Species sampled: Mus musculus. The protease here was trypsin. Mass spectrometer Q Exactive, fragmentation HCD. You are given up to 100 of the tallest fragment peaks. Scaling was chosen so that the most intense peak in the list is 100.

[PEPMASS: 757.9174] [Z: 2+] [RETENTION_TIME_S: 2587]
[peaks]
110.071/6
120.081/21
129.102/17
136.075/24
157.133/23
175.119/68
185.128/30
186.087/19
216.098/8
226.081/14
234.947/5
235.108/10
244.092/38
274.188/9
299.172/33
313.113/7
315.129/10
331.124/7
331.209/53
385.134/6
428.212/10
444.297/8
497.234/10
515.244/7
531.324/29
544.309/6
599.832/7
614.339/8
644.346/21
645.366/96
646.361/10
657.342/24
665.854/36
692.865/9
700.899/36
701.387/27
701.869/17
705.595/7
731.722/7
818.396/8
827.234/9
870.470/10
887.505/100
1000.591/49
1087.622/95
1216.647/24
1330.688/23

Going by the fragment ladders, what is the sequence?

Neutral mass 1513.820 Da (precursor m/z 757.9174, 2+).

y fragments, read from the C-terminus, starting with one water and one proton (19.018):
y1 175.119: +156.101 = R
y2 274.188: +99.069 = V
y3 331.209: +57.021 = G
y4 444.297: +113.088 = L/I
y5 531.324: +87.027 = S
y6 645.366: +114.042 = N
y ion 887.505: +242.139 = a gap consistent with E + L/I, or K + N
y ion 1000.591: +113.086 = L/I
y ion 1087.622: +87.031 = S
y ion 1216.647: +129.025 = E
y ion 1330.688: +114.041 = N
How far from the last y ion to MH+? 184.14 = a gap consistent with A + L/I

The b series is read from the N-terminus and starts from a proton (1.007):
b2 185.128: +184.121 = a gap consistent with A + L/I
b3 299.172: +114.044 = N
b4 428.212: +129.040 = E
b5 515.244: +87.032 = S
b ion 870.470: +355.226 = an open gap

Partial sequence: (184.121 Da)NESL(242.139 Da)NSLGVR. L is written for L/I.

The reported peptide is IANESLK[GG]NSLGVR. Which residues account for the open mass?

Gap 184.121 -> IA (184.121)
Gap 242.139 -> K[GG] (242.138)
Calculated mass 1513.821 Da; observed 1513.820 Da.

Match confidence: 99%
Ion assignments: 175.12 [y1] | 274.19 [y2] | 331.21 [y3] | 444.30 [y4] | 531.32 [y5] | 645.37 [y6] | 887.51 [y7] | 1000.59 [y8] | 1087.62 [y9] | 544.31 [y9^2+] | 1216.65 [y10] | 1330.69 [y11] | 665.85 [y11^2+] | 185.13 [b2] | 299.17 [b3] | 428.21 [b4] | 515.24 [b5] | 870.47 [b7] | 599.83 [y10-H2O^2+] | 657.34 [y11-NH3^2+] | 692.87 [y12-NH3^2+] | 497.23 [b5-H2O] | 157.13 [a2] | 186.09 [internal AN] | 216.10 [internal NE-CO] | 226.08 [internal NE-H2O] | 244.09 [internal NE] | 313.11 [internal NES-H2O] | 315.13 [internal ANE] | 331.12 [internal NES]